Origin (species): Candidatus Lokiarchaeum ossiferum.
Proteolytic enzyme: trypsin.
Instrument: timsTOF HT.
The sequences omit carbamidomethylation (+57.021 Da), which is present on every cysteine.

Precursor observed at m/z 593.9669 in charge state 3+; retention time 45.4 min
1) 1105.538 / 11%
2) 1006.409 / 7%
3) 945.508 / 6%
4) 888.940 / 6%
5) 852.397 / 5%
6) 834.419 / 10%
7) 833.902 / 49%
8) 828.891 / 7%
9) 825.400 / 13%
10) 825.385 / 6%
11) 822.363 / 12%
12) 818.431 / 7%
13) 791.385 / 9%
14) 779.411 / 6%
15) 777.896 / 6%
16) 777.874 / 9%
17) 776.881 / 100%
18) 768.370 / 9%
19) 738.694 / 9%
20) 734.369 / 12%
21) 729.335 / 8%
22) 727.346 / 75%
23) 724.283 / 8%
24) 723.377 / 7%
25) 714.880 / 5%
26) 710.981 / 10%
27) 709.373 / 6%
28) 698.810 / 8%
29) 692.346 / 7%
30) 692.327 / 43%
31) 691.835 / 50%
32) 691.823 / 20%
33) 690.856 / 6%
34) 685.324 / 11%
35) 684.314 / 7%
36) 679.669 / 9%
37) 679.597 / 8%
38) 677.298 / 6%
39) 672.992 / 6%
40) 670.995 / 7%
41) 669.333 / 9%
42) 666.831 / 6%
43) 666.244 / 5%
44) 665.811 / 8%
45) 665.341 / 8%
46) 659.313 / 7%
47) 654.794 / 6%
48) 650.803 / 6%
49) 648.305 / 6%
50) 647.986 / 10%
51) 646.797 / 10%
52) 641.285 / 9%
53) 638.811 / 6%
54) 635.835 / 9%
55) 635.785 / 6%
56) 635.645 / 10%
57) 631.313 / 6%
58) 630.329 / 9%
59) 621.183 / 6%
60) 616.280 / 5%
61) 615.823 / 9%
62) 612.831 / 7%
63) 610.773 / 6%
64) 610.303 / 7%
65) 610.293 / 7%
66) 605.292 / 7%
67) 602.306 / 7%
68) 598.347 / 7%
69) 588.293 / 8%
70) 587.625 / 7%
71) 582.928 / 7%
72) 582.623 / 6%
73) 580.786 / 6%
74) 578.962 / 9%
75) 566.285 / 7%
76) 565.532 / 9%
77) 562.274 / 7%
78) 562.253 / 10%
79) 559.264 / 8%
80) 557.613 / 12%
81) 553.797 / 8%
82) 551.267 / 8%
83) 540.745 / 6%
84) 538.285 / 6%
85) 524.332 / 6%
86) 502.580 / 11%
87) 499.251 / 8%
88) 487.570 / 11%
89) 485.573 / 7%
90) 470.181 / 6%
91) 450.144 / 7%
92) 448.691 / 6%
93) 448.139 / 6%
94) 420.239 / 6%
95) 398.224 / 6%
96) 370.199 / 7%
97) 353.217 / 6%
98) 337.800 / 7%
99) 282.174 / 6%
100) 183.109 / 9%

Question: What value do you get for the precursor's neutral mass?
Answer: 1778.879 Da, from (m/z − 1.00728) × 3.

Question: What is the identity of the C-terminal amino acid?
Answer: Lysine (K)

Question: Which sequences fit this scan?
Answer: LNVAYNCIDRWVEK
Estimated confidence: confident

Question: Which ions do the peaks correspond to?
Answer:
945.508 → y7
1105.538 → y8
691.835 → y10^2
727.346 → y11^2
776.881 → y12^2
833.902 → y13^2
610.293 → b10^2
768.370 → y12-NH3^2
825.385 → y13-NH3^2
588.293 → prec-NH3^3

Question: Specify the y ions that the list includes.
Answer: y7, y8, y10, y11, y12 and y13.

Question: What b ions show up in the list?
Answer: b10.